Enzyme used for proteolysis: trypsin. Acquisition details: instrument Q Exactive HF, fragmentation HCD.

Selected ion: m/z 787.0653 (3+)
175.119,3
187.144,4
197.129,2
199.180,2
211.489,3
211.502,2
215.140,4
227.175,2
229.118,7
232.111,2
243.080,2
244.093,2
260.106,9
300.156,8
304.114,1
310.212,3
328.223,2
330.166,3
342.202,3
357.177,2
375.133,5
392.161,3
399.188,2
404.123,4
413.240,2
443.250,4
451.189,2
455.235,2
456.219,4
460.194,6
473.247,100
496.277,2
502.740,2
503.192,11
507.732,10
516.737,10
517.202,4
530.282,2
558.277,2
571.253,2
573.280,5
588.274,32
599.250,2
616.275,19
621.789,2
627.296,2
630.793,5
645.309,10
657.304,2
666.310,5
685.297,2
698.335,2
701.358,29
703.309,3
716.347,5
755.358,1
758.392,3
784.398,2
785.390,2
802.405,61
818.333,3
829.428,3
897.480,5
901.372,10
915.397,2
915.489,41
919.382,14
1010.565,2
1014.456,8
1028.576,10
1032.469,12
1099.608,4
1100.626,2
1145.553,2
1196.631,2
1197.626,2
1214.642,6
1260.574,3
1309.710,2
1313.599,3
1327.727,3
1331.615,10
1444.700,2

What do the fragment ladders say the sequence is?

The uncharged mass of the precursor at m/z 787.0653 (3+) is 2358.174 Da.

In the y series, reading runs from the C-terminus and begins at water plus a proton (19.018):
y1 175.119: +156.101 = R
y 473.247: +298.128 = an unresolved gap
y 588.274: +115.027 = D
y 701.358: +113.084 = L/I
y 802.405: +101.047 = T
y 915.489: +113.084 = L/I
y 1028.576: +113.087 = L/I
y 1099.608: +71.032 = A
y 1214.642: +115.034 = D
y 1327.727: +113.085 = L/I
The whole peptide (MH+) lies 1031.45 above the last y ion, matching an unresolved gap

Beginning at a proton (1.007), read the b ions from the N-terminus:
b2 260.106: +259.099 = possibly C(+57.02) + V, or M + Q (order not shown)
b3 375.133: +115.027 = D
b4 503.192: +128.059 = Q
b5 616.275: +113.083 = L/I
b6 703.309: +87.034 = S
b7 818.333: +115.024 = D
b8 919.382: +101.049 = T
b9 1032.469: +113.087 = L/I
b10 1145.553: +113.084 = L/I
b11 1260.574: +115.021 = D
b12 1331.615: +71.041 = A
b13 1444.700: +113.085 = L/I

Putting the steps together: {259.099}DQLSDTLLDALLTLD{298.128}R. This is not a full sequence. Mass does not tell L from I, so L stands for either.

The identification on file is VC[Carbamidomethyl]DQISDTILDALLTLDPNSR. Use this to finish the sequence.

259.099 Da is VC[Carbamidomethyl], whose residues add up to 259.099.
298.128 Da is PNS, whose residues add up to 298.128.
Peptide mass: 2358.174 Da (calculated).

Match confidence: 99%
Explained peaks:
175.12,y1
187.14,int. TI-CO
197.13,int. TI-H2O
199.18,int. IL-CO
215.14,int. TI
227.18,int. IL
229.12,int. LD
232.11,a2
244.09,int. DQ
260.11,b2
300.16,int. LDA
304.11,int. SDT
310.21,int. TIL-H2O
328.22,int. TIL
330.17,int. DTI
342.20,int. ILD
357.18,int. DQI
375.13,b3
404.12,int. C[Carbamidomethyl]DQ
413.24,int. ILDA
443.25,int. DTIL
455.24,y4-H2O
456.22,y4-NH3
473.25,y4
503.19,b4
571.25,y5-NH3
588.27,y5
599.25,b5-NH3
616.28,b5
685.30,b6-H2O
701.36,y6
703.31,b6
784.40,y7-H2O
802.41,y7
818.33,b7
897.48,y8-H2O
901.37,b8-H2O
915.49,y8
919.38,b8
1010.57,y9-H2O
1014.46,b9-H2O
1028.58,y9
1032.47,b9
1099.61,y10
1145.55,b10
1196.63,y11-H2O
1197.63,y11-H2O iso1
1214.64,y11
1260.57,b11
1309.71,y12-H2O
1313.60,b12-H2O
1327.73,y12
1331.62,b12
1444.70,b13